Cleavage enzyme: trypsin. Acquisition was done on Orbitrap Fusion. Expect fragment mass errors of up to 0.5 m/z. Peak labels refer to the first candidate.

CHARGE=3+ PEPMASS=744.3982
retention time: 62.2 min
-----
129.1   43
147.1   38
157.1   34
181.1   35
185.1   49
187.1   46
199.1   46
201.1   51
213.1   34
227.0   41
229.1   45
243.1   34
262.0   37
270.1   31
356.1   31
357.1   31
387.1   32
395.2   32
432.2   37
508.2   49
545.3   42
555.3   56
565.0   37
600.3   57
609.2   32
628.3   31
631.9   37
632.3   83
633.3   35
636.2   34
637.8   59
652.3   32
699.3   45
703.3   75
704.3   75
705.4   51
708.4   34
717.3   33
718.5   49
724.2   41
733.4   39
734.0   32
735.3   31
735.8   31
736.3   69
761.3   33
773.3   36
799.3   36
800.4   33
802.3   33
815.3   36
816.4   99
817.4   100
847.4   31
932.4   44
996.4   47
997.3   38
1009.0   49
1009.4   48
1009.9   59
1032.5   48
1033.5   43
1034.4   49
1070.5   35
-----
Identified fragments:
  432.2 y3
  545.3 y4
  632.3 y5
  703.3 y6
  1032.5 y9
  609.2 y11^2
  508.2 b10^2
  157.1 y1-H2O
  270.1 a3
  816.4 y7 or b8
  633.3 y5 isotope
Best hit: IPSAVGYQPTLATDLASLQER via the M+1 peak
P(correct): 0.60
Other possibilities: IPSAVGYQ[+0.9840]PTLATDLASLQER - 0.10; other - 0.30
Neutral mass: 2230.173 Da (M+1 peak)